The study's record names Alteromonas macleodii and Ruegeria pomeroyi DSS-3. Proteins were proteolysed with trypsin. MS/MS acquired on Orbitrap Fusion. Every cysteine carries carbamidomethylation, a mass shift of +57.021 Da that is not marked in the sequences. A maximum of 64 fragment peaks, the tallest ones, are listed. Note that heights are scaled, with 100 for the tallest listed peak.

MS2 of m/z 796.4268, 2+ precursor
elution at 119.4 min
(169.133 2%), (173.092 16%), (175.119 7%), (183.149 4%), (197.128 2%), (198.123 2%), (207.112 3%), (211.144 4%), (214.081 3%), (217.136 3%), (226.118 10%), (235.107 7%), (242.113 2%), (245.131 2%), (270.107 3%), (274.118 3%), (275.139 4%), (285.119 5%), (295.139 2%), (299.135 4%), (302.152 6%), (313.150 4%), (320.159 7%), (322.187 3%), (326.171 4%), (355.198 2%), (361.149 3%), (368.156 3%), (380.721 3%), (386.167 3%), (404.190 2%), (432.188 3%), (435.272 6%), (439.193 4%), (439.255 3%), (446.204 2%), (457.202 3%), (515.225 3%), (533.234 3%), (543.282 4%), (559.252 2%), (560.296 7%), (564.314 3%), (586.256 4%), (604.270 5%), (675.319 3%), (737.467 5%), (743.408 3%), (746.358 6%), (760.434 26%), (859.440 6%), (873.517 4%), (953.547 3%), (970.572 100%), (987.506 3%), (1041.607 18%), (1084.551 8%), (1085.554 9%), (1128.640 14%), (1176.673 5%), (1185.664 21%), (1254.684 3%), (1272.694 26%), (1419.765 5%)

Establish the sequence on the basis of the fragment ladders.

Precursor neutral mass is 1590.839 Da (m/z 796.4268, charge state 2+).

y series, C-terminal residue first, counted from water plus a proton (19.018):
y1 175.119: +156.101 = R
y2 322.187: +147.068 = F
y3 435.272: +113.085 = L/I
y4 564.314: +129.042 = E
y6 760.434: +196.120 = a gap that may be P + V (this step gives no order)
y7 873.517: +113.083 = L/I
y8 970.572: +97.055 = P
y9 1041.607: +71.035 = A
y10 1128.640: +87.033 = S
y11 1185.664: +57.024 = G
y12 1272.694: +87.030 = S
y13 1419.765: +147.071 = F
Delta mass, final y ion to intact peptide (MH+): 172.08 = a gap that may be A + T (this step gives no order)

From a start of one proton (1.007), the b ions read from the N-terminal end:
b2 173.092: +172.085 = a gap that may be A + T (this step gives no order)
b3 320.159: +147.067 = F

Sequence with mass gaps: {172.085}FSGSAPL{196.120}ELFR. L is written for L/I.

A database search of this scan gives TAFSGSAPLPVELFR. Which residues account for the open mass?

172.085: TA, 172.085 by calculation
196.120: PV, 196.121 by calculation
The peptide's calculated mass is 1590.841 Da.

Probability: 99%
Ion assignments: 169.133 int. PV-CO, 173.092 b2+, 175.119 y1+, 183.149 int. PL-CO, 197.128 int. PV, 207.112 int. FS-CO, 211.144 int. PL, 235.107 int. FS, 302.152 b3-H2O+, 313.150 int. GSAP, 320.159 b3+, 322.187 y2+, 326.171 int. PVE, 435.272 y3+, 439.255 int. LPVE, 446.204 b5-H2O+, 533.234 b6-H2O+, 564.314 y4+, 604.270 b7-H2O+, 743.408 y6-NH3+, 760.434 y6+, 873.517 y7+, 953.547 y8-NH3+, 970.572 y8+, 1041.607 y9+, 1128.640 y10+, 1185.664 y11+, 1254.684 y12-H2O+, 1272.694 y12+, 1419.765 y13+